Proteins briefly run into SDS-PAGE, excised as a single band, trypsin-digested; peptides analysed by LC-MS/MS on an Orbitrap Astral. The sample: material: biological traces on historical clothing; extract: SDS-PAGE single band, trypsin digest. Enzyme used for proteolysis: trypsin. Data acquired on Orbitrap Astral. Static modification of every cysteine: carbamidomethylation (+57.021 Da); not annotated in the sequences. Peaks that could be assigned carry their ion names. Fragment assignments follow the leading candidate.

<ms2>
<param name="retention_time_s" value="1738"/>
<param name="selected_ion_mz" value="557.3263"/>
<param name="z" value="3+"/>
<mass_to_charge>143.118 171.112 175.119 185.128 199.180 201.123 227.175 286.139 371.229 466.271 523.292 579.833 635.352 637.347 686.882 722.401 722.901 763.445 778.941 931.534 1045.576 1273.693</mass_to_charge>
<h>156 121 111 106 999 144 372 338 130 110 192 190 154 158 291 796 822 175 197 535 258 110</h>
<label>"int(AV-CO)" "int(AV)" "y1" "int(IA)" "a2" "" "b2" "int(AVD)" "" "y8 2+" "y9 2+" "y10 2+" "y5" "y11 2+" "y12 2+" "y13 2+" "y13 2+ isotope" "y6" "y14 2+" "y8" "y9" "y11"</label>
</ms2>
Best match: IIAVDINPAKFEIAR
Match probability: 0.99
Not ruled out: none found
PTMs: none
Matched intensity: 96%
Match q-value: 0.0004
Residues the ladder does not order: P8-A9, F11-A14